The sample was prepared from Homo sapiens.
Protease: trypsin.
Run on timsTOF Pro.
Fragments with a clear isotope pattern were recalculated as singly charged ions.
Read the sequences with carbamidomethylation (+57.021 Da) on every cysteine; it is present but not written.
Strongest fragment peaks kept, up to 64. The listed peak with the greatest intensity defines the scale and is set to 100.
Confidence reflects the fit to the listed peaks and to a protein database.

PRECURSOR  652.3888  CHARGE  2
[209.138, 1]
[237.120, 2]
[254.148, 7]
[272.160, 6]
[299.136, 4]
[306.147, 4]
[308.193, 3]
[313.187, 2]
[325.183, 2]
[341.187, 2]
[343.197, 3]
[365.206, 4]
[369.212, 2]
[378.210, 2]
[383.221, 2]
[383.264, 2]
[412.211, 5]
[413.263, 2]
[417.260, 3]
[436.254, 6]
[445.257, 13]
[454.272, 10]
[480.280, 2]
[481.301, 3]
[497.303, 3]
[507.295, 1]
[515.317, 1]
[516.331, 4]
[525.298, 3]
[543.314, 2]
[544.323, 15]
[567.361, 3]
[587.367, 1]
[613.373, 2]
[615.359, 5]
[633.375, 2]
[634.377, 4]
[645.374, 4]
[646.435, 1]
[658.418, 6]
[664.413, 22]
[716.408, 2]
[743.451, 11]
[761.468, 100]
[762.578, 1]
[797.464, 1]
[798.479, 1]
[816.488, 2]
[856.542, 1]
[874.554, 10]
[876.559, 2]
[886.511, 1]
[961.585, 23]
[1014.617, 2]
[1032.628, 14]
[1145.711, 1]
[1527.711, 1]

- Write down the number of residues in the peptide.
  Number of residues: 13.

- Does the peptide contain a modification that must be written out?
  None to report.

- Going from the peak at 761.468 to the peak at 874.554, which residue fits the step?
  Measured gap 113.086 versus residue mass 113.084: a match to leucine or isoleucine (L/I).

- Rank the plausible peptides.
  ASLASLPPLHVAK (high, 99%)

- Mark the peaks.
  y4 = 454.272 | y5 = 567.361 | y6 = 664.413 | y7 = 761.468 | y8 = 874.554 | y9 = 961.585 | y9++ = 481.301 | y10 = 1032.628 | y11 = 1145.711 | b3 = 272.160 | b4 = 343.197 | b6 = 543.314 | y10-H2O = 1014.617 | b3-H2O = 254.148 | b4-H2O = 325.183 | b5-H2O = 412.211 | b6-H2O = 525.298 | a6 = 515.317 | internal ASLP = 369.212 | internal PPLH = 445.257 | internal PPLHV = 544.323 | internal PPLHVA = 615.359